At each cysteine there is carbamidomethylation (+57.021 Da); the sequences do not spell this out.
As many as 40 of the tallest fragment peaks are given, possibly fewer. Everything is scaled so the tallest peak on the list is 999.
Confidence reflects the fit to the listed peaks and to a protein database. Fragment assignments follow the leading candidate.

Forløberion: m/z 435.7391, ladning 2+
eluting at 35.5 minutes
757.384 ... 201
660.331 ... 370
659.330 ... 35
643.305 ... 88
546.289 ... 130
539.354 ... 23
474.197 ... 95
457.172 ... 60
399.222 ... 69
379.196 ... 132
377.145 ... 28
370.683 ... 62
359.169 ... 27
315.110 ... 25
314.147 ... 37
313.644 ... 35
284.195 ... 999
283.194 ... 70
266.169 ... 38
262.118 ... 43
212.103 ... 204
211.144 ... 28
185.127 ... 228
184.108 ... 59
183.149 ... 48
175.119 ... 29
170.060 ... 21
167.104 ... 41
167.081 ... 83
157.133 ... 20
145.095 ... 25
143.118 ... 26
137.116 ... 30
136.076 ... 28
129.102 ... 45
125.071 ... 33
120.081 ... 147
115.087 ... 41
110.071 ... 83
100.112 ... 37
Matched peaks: Imm-F 120.081; a2 183.149; internal PN-CO 184.108; y1 185.127; b2 211.144; internal PN 212.103; internal NF 262.118; y2 284.195; internal PNF 359.169; y6-NH3++ 370.683; internal NFD 377.145; y6++ 379.196; y3 399.222; internal PNFD 474.197; y4 546.289; y5-NH3 643.305; y5 660.331; y6 757.384
Peptide call: IPNFDVR[Label:13C(6)15N(4)]
Assignment confidence: confident
Mods: a heavy SILAC label on R7; Calculated monoisotopic mass: 869.4635 Da; Error: +0.2 ppm; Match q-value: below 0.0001; Protein: DNA topoisomerase 2-alpha (TOP2A, P11388); Location: 864-870; Protein's organism: Homo sapiens; Neutral mass: 869.464 Da

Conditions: Species sampled: Homo sapiens. Experimental condition: strain: HEK293T; material: nuclear extract pull-down; extract: mononucleosome pull-down, in-gel digest; bait: H2AK119ub1 mononucleosome and unmodified H2A mononucleosome mixed. The digest was prepared with trypsin. Peptides were fragmented with HCD and the spectra were recorded on Q Exactive.